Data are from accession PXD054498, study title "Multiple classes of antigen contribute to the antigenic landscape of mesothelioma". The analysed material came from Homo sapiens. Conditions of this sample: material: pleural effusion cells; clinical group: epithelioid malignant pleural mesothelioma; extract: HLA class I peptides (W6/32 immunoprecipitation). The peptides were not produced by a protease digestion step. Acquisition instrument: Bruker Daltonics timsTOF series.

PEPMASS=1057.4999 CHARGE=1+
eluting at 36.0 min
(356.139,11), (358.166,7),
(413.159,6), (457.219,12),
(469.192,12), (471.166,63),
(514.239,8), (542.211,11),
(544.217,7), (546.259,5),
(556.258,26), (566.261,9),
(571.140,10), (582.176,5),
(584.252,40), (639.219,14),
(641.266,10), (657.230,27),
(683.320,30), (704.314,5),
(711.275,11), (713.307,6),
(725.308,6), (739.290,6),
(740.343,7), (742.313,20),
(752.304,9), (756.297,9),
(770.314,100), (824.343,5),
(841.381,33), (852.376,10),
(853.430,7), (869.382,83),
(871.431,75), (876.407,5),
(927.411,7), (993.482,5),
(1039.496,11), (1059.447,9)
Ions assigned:
  356.14 EPE internal
  413.16 b4
  457.22 EDIV internal
  471.17 PEED internal
  542.21 b5
  584.25 PEEDI internal
  639.22 b6-H2O
  657.23 b6
  683.32 PEEDIV internal
  742.31 a7
  752.30 b7-H2O
  770.31 b7
  841.38 a8
  853.43 y8-H2O
  869.38 b8
  871.43 y8
  1039.50 parent-H2O
Candidate peptides:
1. GEPEEDIVGL 99%
Molecular formula: C45H72N10O19 | Theoretical neutral mass: 1056.4975 Da | Mass error: -4.6 ppm | Intensity explained: 74% | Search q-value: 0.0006 | From protein: Nuclear pore complex protein Nup155 (NUP155, O75694) | Protein positions: 953-962 | Observed mass: 1056.493 Da